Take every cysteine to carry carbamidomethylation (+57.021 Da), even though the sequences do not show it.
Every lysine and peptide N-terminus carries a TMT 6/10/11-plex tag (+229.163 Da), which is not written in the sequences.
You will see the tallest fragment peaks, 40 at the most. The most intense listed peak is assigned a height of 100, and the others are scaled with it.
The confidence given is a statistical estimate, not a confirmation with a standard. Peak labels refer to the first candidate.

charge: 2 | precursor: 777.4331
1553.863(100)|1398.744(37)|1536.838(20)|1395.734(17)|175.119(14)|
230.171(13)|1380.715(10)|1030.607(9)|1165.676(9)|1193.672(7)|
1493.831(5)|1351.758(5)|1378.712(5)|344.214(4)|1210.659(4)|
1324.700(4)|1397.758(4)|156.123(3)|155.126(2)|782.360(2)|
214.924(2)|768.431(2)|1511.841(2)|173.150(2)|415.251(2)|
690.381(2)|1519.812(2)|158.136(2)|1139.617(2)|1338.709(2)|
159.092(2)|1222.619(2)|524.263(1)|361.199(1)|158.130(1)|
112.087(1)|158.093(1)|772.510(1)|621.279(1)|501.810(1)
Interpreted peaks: 175.119 [y_1 +R] | 361.199 [y_2 +W] | 524.263 [y_3 +Y] | 782.360 [y_6 +GSN] | 1139.617 [y_7 +K] | 1210.659 [y_8 +A] | 344.214 [b_1 +N] | 415.251 [b_2 +A] | 772.510 [b_3 +K] | 1030.607 [b_6 +GSN] | 1193.672 [b_7 +Y] | 690.381 [b_8 2+ +W] | 158.093 [y_1-NH3] | 621.279 [y_4-NH3] | 1165.676 [a_7] | 768.431 [prec-H2O 2+] | 1553.863 [prec] | 112.087 [R-NH3 immonium] | 159.092 [W immonium] | 230.171 [tag ion]
Top candidate: NAKGSNYWR, 0.99
Error: +0.0 ppm
Intensity explained: 58%
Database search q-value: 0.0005
Neutral mass: 1552.852 Da

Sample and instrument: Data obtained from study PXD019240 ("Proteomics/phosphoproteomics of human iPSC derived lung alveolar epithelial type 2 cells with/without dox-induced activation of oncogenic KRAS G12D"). Sample from Homo sapiens. Recorded for this sample: strain: iPSC line with NKX2-1 GFP and SFTPC tdTomato reporters; material: iPSC-derived alveolar epithelial type 2 cells; genotype: doxycycline-inducible KRAS G12D in AAVS1; extract: whole proteome; tmt mix: doxycycline vs vehicle. Proteins were digested with trypsin. Instrument of acquisition: Q Exactive HF-X. Charge deconvolution was applied to those fragments whose charge was readable.